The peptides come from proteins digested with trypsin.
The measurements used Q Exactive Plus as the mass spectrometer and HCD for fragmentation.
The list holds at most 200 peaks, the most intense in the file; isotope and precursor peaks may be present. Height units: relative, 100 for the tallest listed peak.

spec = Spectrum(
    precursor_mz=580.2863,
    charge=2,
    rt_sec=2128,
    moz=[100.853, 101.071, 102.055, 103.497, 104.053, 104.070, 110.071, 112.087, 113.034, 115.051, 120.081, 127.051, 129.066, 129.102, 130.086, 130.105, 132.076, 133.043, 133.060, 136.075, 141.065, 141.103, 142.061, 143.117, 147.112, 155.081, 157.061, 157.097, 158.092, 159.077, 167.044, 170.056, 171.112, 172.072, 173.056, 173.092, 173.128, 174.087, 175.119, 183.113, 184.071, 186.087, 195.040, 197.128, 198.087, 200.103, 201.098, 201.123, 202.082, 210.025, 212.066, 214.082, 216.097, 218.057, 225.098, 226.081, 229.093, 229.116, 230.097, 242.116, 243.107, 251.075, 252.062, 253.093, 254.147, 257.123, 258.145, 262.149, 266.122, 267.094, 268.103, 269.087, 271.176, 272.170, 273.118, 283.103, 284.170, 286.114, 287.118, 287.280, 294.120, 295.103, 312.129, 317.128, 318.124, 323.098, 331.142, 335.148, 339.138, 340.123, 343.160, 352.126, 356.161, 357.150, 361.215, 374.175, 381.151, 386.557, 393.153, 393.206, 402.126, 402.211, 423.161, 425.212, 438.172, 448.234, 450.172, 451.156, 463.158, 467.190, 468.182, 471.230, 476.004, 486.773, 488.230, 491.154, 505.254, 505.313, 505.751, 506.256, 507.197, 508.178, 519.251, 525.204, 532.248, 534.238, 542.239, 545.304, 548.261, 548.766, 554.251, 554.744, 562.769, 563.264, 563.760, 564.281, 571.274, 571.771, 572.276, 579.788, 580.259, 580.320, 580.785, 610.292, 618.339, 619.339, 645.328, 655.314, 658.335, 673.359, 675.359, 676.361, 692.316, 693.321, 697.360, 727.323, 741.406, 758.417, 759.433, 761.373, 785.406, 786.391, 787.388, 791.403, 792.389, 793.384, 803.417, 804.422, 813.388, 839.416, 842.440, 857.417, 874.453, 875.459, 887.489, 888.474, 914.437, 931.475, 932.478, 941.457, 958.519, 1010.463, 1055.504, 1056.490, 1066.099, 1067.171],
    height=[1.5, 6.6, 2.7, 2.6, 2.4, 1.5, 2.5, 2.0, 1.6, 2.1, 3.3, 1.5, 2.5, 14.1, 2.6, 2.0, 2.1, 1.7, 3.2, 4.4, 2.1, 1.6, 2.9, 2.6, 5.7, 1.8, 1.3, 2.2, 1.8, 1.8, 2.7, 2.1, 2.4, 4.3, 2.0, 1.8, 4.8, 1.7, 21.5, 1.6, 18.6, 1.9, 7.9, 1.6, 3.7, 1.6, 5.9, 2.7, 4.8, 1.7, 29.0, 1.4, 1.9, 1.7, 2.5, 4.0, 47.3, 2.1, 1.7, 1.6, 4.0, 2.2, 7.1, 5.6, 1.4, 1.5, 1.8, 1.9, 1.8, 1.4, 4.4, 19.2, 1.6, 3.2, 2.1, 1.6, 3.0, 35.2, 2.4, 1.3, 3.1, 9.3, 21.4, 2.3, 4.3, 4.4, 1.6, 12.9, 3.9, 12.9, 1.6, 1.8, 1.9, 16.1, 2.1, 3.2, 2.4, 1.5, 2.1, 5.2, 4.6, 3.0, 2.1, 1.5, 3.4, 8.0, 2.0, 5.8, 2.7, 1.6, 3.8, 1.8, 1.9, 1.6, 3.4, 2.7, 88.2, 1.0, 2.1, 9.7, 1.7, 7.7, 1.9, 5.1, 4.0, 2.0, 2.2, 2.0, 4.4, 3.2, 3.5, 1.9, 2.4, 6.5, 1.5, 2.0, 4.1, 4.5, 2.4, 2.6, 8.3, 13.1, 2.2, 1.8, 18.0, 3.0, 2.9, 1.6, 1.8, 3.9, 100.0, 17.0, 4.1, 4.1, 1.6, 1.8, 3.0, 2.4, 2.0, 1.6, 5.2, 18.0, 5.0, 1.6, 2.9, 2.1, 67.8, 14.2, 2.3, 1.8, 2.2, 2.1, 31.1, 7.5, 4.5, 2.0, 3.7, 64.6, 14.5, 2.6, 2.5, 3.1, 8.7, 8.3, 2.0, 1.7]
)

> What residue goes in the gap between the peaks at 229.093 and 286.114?
Peak-to-peak difference 57.021; matches glycine (G), residue mass 57.021.

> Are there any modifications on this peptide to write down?
Yes, this peptide carries carbamidomethylation on C10.

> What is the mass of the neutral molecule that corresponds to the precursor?
The calculation (m/z − 1.00728) × 2 returns 1158.558 Da.

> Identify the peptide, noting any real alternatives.
#1 NNGAQGIGLC[Carbamidomethyl]R | almost certain, 99%

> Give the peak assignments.
101.071 [immonium Q], 112.087 [immonium R-17], 129.066 [int(GA)], 133.043 [immonium C(cam)], 143.117 [int(GI-28)], 158.092 [y1-17], 171.112 [int(GI)], 172.072 [int(NG)], 175.119 [y1], 186.087 [int(QG)], 200.103 [int(AQ)], 201.098 [a2], 212.066 [b2-17], 229.093 [b2], 230.097 [b2 M+1], 243.107 [int(NGA)], 257.123 [int(GAQ)], 268.103 [b3-18], 269.087 [b3-17], 286.114 [b3], 287.118 [b3 M+1], 318.124 [y2-17], 331.142 [int(GLC[Carbamidomethyl])], 335.148 [y2], 339.138 [b4-18], 340.123 [b4-17], 357.150 [b4], 402.211 [y7(2+)], 448.234 [y3], 468.182 [b5-17], 488.230 [y4-17], 505.254 [y4], 506.256 [y4 M+1], 525.204 [b6-17], 571.274 [precursor-18(2+)], 571.771 [precursor-17(2+)], 572.276 [precursor-17(2+) M+1], 618.339 [y5], 619.339 [y5 M+1], 655.314 [b7], 658.335 [y6-17], 675.359 [y6], 676.361 [y6 M+1], 786.391 [y7-17], 787.388 [y7-17 M+1], 803.417 [y7], 804.422 [y7 M+1], 874.453 [y8], 875.459 [y8 M+1], 931.475 [y9], 932.478 [y9 M+1]

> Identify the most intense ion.
The ion y6 accounts for m/z 675.359: the last 6 residues (GIGLCR), charge 1+.

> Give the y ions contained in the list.
y1, y2, y3, y4, y5, y6, y7, y8 and y9.